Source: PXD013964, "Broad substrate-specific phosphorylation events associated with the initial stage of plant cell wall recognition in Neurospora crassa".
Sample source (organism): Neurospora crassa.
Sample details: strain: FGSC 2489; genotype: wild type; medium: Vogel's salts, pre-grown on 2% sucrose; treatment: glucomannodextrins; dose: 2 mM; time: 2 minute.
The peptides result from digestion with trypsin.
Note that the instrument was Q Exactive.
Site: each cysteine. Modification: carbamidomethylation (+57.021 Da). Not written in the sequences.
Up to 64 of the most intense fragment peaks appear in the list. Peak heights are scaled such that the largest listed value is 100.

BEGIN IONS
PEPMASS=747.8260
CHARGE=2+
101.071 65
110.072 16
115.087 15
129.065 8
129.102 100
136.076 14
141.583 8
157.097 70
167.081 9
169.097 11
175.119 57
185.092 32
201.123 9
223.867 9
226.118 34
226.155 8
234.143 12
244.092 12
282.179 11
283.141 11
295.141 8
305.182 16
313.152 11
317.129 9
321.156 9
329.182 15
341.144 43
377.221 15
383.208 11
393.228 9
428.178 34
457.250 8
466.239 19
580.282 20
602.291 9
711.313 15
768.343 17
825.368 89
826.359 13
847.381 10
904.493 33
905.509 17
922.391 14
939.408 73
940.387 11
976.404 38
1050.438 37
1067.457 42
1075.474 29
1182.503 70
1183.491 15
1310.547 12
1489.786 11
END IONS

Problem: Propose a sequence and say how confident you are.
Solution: {"SPQDQNGGMNGAYR": "99%"}

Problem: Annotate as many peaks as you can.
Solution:
101.071 → Imm-Q
129.065 → int. GA
136.076 → Imm-Y
157.097 → a2
167.081 → b2-H2O
175.119 → y1
185.092 → b2
226.118 → int. PQ
244.092 → int. QD
295.141 → b3-H2O
313.152 → b3
321.156 → y2-NH3
341.144 → int. PQD
428.178 → b4
466.239 → y4
580.282 → y5
711.313 → y6
768.343 → y7
825.368 → y8
922.391 → y9-NH3
939.408 → y9
1050.438 → y10-NH3
1067.457 → y10
1182.503 → y11
1310.547 → y12